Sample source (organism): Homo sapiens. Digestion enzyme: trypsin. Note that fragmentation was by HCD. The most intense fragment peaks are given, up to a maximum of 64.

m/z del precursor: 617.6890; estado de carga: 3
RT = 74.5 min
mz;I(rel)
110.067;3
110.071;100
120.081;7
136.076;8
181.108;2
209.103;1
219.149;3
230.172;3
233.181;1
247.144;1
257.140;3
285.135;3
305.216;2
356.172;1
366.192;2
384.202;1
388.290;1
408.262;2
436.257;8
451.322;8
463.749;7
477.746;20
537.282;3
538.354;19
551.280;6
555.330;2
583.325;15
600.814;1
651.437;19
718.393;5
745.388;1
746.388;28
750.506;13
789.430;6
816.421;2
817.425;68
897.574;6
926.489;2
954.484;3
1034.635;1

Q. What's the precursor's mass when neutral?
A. Mass (neutral) 1850.045 Da, computed as (m/z − 1.00728) × 3.

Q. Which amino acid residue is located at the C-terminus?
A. Lysine [K].

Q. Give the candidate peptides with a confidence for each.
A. [TMTpro]-MFYAHFVLSK[TMTpro], probability 99%

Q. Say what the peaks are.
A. 451.322 y1; 538.354 y2; 651.437 y3; 750.506 y4; 897.574 y5; 1034.635 y6; 436.257 b1; 583.325 b2; 746.388 b3; 817.425 b4; 954.484 b5; 477.746 b5(2+); 551.280 b6(2+); 600.814 b7(2+); 408.262 a1; 555.330 a2; 718.393 a3; 789.430 a4; 926.489 a5; 181.108 internal AH-CO; 209.103 internal AH; 219.149 internal FV-CO; 247.144 internal FV; 257.140 internal HF-CO; 285.135 internal HF; 356.172 internal AHF; 384.202 internal HFV; 110.071 imm(H); 120.081 imm(F); 136.076 imm(Y); 305.216 whole tag

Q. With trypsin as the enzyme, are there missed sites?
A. It has none.

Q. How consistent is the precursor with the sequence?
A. The theoretical m/z is 617.6876, which gives an error of +2.3 ppm.

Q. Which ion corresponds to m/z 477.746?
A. Ion b5(2+) is the peak at m/z 477.746: the first 5 residues (MFYAH), charge 2+.